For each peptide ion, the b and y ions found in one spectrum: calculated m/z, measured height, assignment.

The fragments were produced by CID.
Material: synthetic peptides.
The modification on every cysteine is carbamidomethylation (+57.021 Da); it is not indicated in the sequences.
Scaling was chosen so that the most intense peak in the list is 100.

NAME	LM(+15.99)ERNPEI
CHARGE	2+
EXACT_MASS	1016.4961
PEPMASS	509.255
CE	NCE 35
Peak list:
- 443.71/100 "b_7++"
- 660.31/12 "b_5+"
- 757.38/9 "y_6+"
- 358.20/7 "y_3+"
- 452.71/6 "y_7++"
- 886.41/6 "b_7+"
- 379.20/4 "y_6++"
- 261.14/3 "y_2+"
- 472.24/3 "y_4+"
- 546.27/2 "b_4+"
- 628.34/2 "y_5+"
- 390.17/1 "b_3+"
- 904.42/1 "y_7+"

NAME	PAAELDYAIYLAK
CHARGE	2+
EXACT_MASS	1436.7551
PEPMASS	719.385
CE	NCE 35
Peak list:
- 956.51/100 "y_8+"
- 1069.59/80 "y_9+"
- 1269.67/70 "y_11+"
- 841.48/51 "y_7+"
- 597.29/39 "b_6+"
- 494.30/38 "y_4+"
- 1198.64/34 "y_10+"
- 678.42/32 "y_6+"
- 369.18/26 "b_4+"
- 944.47/25 "b_9+"
- 482.26/23 "b_5+"
- 607.38/18 "y_5+"
- 1107.54/17 "b_10+"
- 1340.71/15 "y_12+"
- 831.39/14 "b_8+"
- 240.13/12 "b_3+"
- 331.23/8 "y_3+"
- 760.35/8 "b_7+"
- 1220.62/7 "b_11+"
- 1291.66/6 "b_12+"
- 218.15/2 "y_2+"

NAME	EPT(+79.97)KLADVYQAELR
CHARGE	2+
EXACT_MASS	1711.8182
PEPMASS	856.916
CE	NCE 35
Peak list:
- 779.40/100 "y_6+"
- 616.34/32 "y_5+"
- 653.36/32 "y_11++"
- 878.47/31 "y_7+"
- 993.50/29 "y_8+"
- 488.28/26 "y_4+"
- 792.40/24 "y_13++"
- 417.25/21 "y_3+"
- 288.20/19 "y_2+"
- 743.87/18 "y_12++"
- 1064.54/15 "y_9+"
- 613.28/10 "b_10++"
- 549.25/9 "b_9++"
- 835.36/9 "b_7+"
- 934.43/9 "b_8+"
- 1177.62/9 "y_10+"
- 589.31/7 "y_10++"
- 648.80/7 "b_11++"
- 649.30/6 "b_5+"
- 720.33/5 "b_6+"
- 769.86/5 "b_13++"
- 713.32/4 "b_12++"
- 1097.49/4 "b_9+"
- 418.18/3 "b_7++"
- 439.74/3 "y_7++"
- 497.25/3 "y_8++"
- 532.77/3 "y_9++"
- 1225.55/3 "b_10+"
- 408.12/2 "b_3+"
- 536.21/1 "b_4+"
- 1305.72/1 "y_11+"

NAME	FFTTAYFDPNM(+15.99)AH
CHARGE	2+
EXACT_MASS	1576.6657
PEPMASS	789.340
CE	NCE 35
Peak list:
- 1010.40/100 "y_8+"
- 847.34/83 "y_7+"
- 585.24/61 "y_5+"
- 700.27/61 "y_6+"
- 1081.44/27 "y_9+"
- 993.44/23 "b_8+"
- 731.34/22 "b_6+"
- 568.28/15 "b_5+"
- 878.41/15 "b_7+"
- 642.27/14 "y_11++"
- 1182.49/14 "y_10+"
- 1283.54/13 "y_11+"
- 1422.60/7 "b_12+"
- 715.81/6 "y_12++"
- 295.14/4 "b_2+"
- 396.19/4 "b_3+"
- 505.71/3 "y_8++"
- 541.22/3 "y_9++"
- 488.19/2 "y_4+"
- 497.24/2 "b_4+"
- 591.75/2 "y_10++"
- 1351.57/2 "b_11+"
- 374.15/1 "y_3+"
- 1204.53/1 "b_10+"

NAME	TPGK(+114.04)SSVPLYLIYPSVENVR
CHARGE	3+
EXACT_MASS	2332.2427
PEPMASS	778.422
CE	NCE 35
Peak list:
- 800.43/100 "y_7+"
- 963.49/51 "y_8+"
- 685.89/31 "b_12++"
- 676.86/30 "y_11++"
- 767.42/26 "b_13++"
- 629.35/23 "b_11++"
- 703.37/19 "y_6+"
- 400.72/15 "y_7++"
- 1076.57/12 "y_9+"
- 482.25/11 "y_8++"
- 672.33/11 "b_6+"
- 517.27/5 "y_4+"
- 498.27/4 "b_4+"
- 572.80/4 "b_10++"
- 616.34/4 "y_5+"
- 909.00/4 "b_16++"
- 973.52/4 "b_17++"
- 1370.77/4 "b_12+"
- 595.33/3 "y_10++"
- 771.40/3 "b_7+"
- 815.95/3 "b_14++"
- 1030.54/3 "b_18++"
- 1144.60/3 "b_10+"
- 1533.83/3 "b_13+"
- 388.23/2 "y_3+"
- 538.79/2 "y_9++"
- 733.41/2 "y_12++"
- 859.46/2 "b_15++"
- 868.45/2 "b_8+"
- 981.54/2 "b_9+"
- 1189.66/2 "y_10+"
- 1257.68/2 "b_11+"
- 585.30/1 "b_5+"
- 831.47/1 "y_14++"

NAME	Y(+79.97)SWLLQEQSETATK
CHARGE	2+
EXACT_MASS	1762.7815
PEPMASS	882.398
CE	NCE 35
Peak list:
- 1021.48/100 "y_9+"
- 1134.56/72 "y_10+"
- 717.37/64 "y_12++"
- 743.32/61 "b_5+"
- 517.15/53 "b_3+"
- 630.23/53 "b_4+"
- 893.42/53 "y_8+"
- 636.32/32 "y_6+"
- 871.38/29 "b_6+"
- 764.38/27 "y_7+"
- 1247.65/26 "y_11+"
- 420.25/20 "y_4+"
- 549.29/11 "y_5+"
- 1000.42/10 "b_7+"
- 1128.48/9 "b_8+"
- 319.20/8 "y_3+"
- 1344.55/5 "b_10+"
- 331.07/4 "b_2+"
- 567.79/4 "y_10++"
- 511.24/3 "y_9++"
- 624.33/3 "y_11++"
- 1215.51/2 "b_9+"
- 1445.60/2 "b_11+"
- 382.69/1 "y_7++"
- 447.21/1 "y_8++"
- 1516.64/1 "b_12+"
- 1617.68/1 "b_13+"

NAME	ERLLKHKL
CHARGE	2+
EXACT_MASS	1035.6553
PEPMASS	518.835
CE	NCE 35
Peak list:
- 453.29/100 "b_7++"
- 640.41/36 "b_5+"
- 777.47/19 "b_6+"
- 454.31/18 "y_7++"
- 397.26/16 "y_3+"
- 260.20/13 "y_2+"
- 389.24/9 "b_6++"
- 512.32/6 "b_4+"
- 751.52/3 "y_6+"
- 399.24/1 "b_3+"

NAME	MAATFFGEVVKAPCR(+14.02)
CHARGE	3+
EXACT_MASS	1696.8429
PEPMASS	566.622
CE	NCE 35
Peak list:
- 748.39/100 "y_13++"
- 783.91/44 "y_14++"
- 712.87/35 "y_12++"
- 588.81/21 "y_10++"
- 662.35/15 "y_11++"
- 203.08/10 "b_2+"
- 515.28/8 "y_9++"
- 274.12/5 "b_3+"
- 517.26/5 "y_4+"
- 375.17/4 "b_4+"
- 175.09/3 "y_2++"
- 522.24/3 "b_5+"
- 446.22/2 "y_3+"
- 726.33/2 "b_7+"
- 422.25/1 "y_7++"
- 626.82/1 "b_12++"

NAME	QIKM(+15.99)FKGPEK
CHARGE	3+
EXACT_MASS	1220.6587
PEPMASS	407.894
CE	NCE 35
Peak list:
- 490.77/100 "y_8++"
- 547.31/49 "y_9++"
- 396.73/36 "b_6++"
- 538.28/34 "b_9++"
- 517.28/12 "b_4+"
- 242.15/11 "b_2+"
- 147.11/10 "y_1+"
- 430.23/10 "y_4+"
- 370.24/8 "b_3+"
- 426.72/8 "y_7++"
- 473.76/8 "b_8++"
- 373.21/7 "y_3+"
- 425.24/6 "b_7++"
- 353.20/3 "y_6++"
- 852.43/3 "y_7+"
- 279.67/2 "y_5++"
- 332.68/2 "b_5++"
- 558.32/2 "y_5+"
- 664.35/2 "b_5+"
- 187.11/1 "y_3++"
- 276.16/1 "y_2+"
- 705.39/1 "y_6+"

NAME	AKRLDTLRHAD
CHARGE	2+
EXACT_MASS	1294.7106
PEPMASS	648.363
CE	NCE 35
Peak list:
- 584.35/100 "b_5+"
- 712.37/85 "y_6+"
- 581.84/77 "b_10++"
- 477.80/25 "b_8++"
- 546.33/22 "b_9++"
- 548.80/15 "y_9++"
- 954.58/15 "b_8+"
- 342.14/12 "y_3+"
- 611.33/12 "y_5+"
- 940.48/12 "y_8+"
- 827.40/10 "y_7+"
- 469.32/8 "b_4+"
- 356.24/5 "b_3+"
- 498.24/5 "y_4+"
- 612.84/5 "y_10++"
- 798.48/5 "b_7+"
- 306.17/2 "y_5++"
- 470.75/2 "y_8++"

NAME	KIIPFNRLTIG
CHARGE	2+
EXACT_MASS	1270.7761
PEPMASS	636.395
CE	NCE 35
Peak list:
- 598.88/100 "b_10++"
- 917.52/80 "y_8+"
- 599.39/57 "b_5+"
- 542.34/26 "b_9++"
- 1030.60/18 "y_9+"
- 355.27/13 "b_3+"
- 515.81/12 "y_9++"
- 337.20/8 "y_6++"
- 1143.69/8 "y_10+"
- 1083.67/7 "b_9+"
- 459.26/6 "y_8++"
- 559.36/3 "y_5+"
- 572.35/3 "y_10++"
- 242.19/2 "b_2+"
- 452.32/2 "b_4+"
- 491.81/2 "b_8++"
- 673.40/2 "y_6+"
- 820.47/2 "y_7+"
- 982.62/2 "b_8+"
- 435.27/1 "b_7++"

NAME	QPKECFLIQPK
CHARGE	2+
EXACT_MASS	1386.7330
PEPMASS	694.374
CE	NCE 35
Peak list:
- 621.32/100 "b_10++"
- 790.36/37 "b_6+"
- 1144.58/27 "b_9+"
- 1016.52/24 "b_8+"
- 1259.68/21 "y_10+"
- 630.34/20 "y_10++"
- 244.17/19 "y_2+"
- 485.31/13 "y_4+"
- 905.49/13 "y_7+"
- 354.21/12 "b_3+"
- 372.22/12 "y_3+"
- 598.39/11 "y_5+"
- 643.29/11 "b_5+"
- 745.46/11 "y_6+"
- 581.82/8 "y_9++"
- 226.12/6 "b_2+"
- 373.23/5 "y_6++"
- 508.77/5 "b_8++"
- 1034.53/5 "y_8+"
- 453.25/4 "y_7++"
- 483.26/4 "b_4+"
- 572.79/4 "b_9++"
- 903.44/4 "b_7+"
- 1241.63/4 "b_10+"
- 452.22/3 "b_7++"
- 299.70/2 "y_5++"
- 322.15/1 "b_5++"
- 517.77/1 "y_8++"

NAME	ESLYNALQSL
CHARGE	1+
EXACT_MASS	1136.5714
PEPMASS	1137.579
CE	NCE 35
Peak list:
- 919.45/100 "b_8+"
- 1006.48/98 "b_9+"
- 791.39/56 "b_7+"
- 645.36/32 "y_6+"
- 531.31/26 "y_5+"
- 678.31/24 "b_6+"
- 808.42/24 "y_7+"
- 921.50/15 "y_8+"
- 460.28/8 "y_4+"
- 607.27/5 "b_5+"
- 493.23/2 "b_4+"
- 1008.54/2 "y_9+"